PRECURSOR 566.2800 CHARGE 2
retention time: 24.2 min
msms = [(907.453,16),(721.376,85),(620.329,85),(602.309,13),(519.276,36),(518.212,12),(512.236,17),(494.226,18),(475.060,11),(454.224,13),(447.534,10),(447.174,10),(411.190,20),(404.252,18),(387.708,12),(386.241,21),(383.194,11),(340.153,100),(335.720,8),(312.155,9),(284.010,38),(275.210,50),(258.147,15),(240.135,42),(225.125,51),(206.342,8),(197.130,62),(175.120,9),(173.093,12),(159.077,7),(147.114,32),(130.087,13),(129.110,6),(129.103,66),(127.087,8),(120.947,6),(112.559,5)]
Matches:
  [-17.0265]-QLDATTDEKK, probability 0.99
Theoretical neutral mass: 1130.5455 Da; Mass error: -0.1 ppm; Cleavages seen: 8 of 9; From protein: GRIP and coiled-coil domain-containing protein 2 (GCC2, Q8IWJ2); Protein positions: 204-213; Protein's organism: Homo sapiens
Peak identities:
m/z 129.103: y(1)-H2O
m/z 130.087: y(1)-NH3
m/z 147.114: y(1)
m/z 173.093: int. AT
m/z 197.130: a(2)
m/z 225.125: b(2)
m/z 240.135: int. EK-H2O
m/z 258.147: int. EK
m/z 275.210: y(2)
m/z 312.155: a(3)
m/z 340.153: b(3)
m/z 383.194: a(4)
m/z 386.241: y(3)-H2O
m/z 387.708: y(7)-H2O 2+
m/z 404.252: y(3)
m/z 411.190: b(4)
m/z 447.174: int. TTDE
m/z 454.224: y(8) 2+
m/z 494.226: b(5)-H2O
m/z 512.236: b(5)
m/z 519.276: y(4)
m/z 620.329: y(5)
m/z 721.376: y(6)

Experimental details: The sample derives from Homo sapiens. The peptides result from digestion with trypsin. Ion dissociation was performed by HCD.